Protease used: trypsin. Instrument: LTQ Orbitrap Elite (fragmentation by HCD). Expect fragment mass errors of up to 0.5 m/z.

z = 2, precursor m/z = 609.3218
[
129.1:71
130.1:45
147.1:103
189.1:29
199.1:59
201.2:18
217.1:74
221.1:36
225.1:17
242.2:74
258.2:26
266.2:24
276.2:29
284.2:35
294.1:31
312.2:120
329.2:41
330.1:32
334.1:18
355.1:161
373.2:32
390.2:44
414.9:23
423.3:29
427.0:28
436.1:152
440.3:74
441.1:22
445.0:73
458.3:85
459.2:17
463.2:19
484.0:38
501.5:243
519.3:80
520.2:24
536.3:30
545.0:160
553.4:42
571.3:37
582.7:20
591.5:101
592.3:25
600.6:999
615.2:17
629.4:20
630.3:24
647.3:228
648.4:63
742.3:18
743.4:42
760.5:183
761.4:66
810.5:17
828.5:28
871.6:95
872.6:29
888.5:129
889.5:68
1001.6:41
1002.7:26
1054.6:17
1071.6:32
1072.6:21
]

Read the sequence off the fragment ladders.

The precursor m/z of 609.3218 at charge 2+ translates to a neutral mass of 1216.629 Da.

Starting from water plus a proton (19.018), the y series reads from the C-terminus:
y1 147.1: +128.1 = K/Q
y2 276.2: +129.1 = E
y3 390.2: +114.0 = N
y4 519.3: +129.1 = E
y5 647.3: +128.0 = K/Q
y6 760.5: +113.2 = L/I
y7 888.5: +128.0 = K/Q
y8 1001.6: +113.1 = L/I
The last y ion falls 216.0 short of MH+, which corresponds to a gap that fits C + L/I, or D + T, or E + S (order open)

b series | from N-terminus | start H+ (1.007):
b2 217.1: +216.1 = a gap that fits C + L/I, or D + T, or E + S (order open)
b4 458.3: +241.2 = a gap that fits K/Q + L/I (order open)
b5 571.3: +113.0 = L/I
b7 828.5: +257.2 = a gap that fits A + W, or E + K/Q, or R + T (order open)
Difference between MH+ less water and the last b ion: 371.1 = a gap, left open

That gives [gap 216.1]L(K/Q)L(K/Q)ENE(K/Q); these steps do not settle the rest. L stands for leucine or isoleucine, which have the same mass.

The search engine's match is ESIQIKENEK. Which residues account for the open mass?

ES weighs 216.075, for the gap of 216.1.
Whole peptide: calculated 1216.630 Da, measured 1216.629.

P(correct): 0.99
Peak assignments: 129.1 is y1-H2O, 147.1 is y1, 189.1 is a2, 199.1 is b2-H2O, 217.1 is b2, 258.2 is y2-H2O, 276.2 is y2, 312.2 is b3-H2O, 373.2 is y3-NH3, 390.2 is y3, 440.3 is b4-H2O, 441.1 is b4-H2O 13C, 458.3 is b4, 459.2 is b4 13C, 501.5 is y8++, 519.3 is y4, 520.2 is y4 13C, 545.0 is y9++, 553.4 is b5-H2O, 571.3 is b5, 600.6 is parent-H2O++, 629.4 is y5-H2O, 630.3 is y5-NH3, 647.3 is y5, 648.4 is y5 13C, 743.4 is y6-NH3, 760.5 is y6, 761.4 is y6 13C, 810.5 is b7-H2O, 828.5 is b7, 871.6 is y7-NH3, 872.6 is y7-NH3 13C, 888.5 is y7, 889.5 is y7 13C, 1001.6 is y8, 1002.7 is y8 13C